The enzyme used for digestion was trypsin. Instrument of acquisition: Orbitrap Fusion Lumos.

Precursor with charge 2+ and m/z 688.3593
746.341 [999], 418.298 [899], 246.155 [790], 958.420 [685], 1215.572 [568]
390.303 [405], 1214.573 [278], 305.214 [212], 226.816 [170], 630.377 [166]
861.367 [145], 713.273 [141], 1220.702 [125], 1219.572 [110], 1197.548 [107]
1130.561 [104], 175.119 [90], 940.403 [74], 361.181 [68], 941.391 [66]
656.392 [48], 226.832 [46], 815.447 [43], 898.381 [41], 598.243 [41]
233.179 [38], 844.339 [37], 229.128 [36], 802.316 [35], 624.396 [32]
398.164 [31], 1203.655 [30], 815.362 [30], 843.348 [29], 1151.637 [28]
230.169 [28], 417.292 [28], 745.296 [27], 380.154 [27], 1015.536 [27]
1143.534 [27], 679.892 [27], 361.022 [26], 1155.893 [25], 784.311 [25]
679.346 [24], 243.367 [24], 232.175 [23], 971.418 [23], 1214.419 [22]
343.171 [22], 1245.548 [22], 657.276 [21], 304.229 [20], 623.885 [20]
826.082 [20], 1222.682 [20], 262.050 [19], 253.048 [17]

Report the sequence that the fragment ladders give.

The 2+ precursor at m/z 688.3593 corresponds to a neutral mass of 1374.704 Da.

y ions: C-terminus first, starting mass water plus a proton (19.018):
y1 175.119: +156.101 = R
y2 246.155: +71.036 = A
y3 361.181: +115.026 = D
y? 746.341: +385.160 = residues not identified by this step
y? 861.367: +115.026 = D
y? 958.420: +97.053 = P
End of the y ladder to MH+: 417.29 = L/I with the terminal +304.21

b series, reading in from the N-terminus, initial value a proton (1.007):
b1 418.298: +417.291 = L/I with the terminal +304.21
b3 630.377: +212.079 = maybe D + P; order not shown
b? 1015.536: +385.159 = residues not identified by this step
b? 1130.561: +115.025 = D
Last b -> MH+ - H2O (whole peptide): 227.14 = maybe A + R, or L/I + N, or Q + V; order not shown

So far the sequence reads (tmtpro)-LPD<385.159>DAR, with masses in place of the unread parts. Read L as L or I.

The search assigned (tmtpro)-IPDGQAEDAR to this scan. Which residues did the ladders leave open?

- GQAE: calculated 385.160, observed 385.159
Total: 1374.706 Da calculated, 1374.704 Da from the precursor.

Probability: 0.99
What each peak is: y1 175.119 | y2-NH3 229.128 | y2 246.155 | whole tag 305.214 | y3-H2O 343.171 | y3 361.181 | a1 390.303 | PDGQ internal 398.164 | b1 418.298 | PDGQAE internal 598.243 | b3 630.377 | y7 746.341 | y8-NH3 844.339 | y8 861.367 | y9-H2O 940.403 | y9-NH3 941.391 | y9 958.420 | b7 1015.536 | b8 1130.561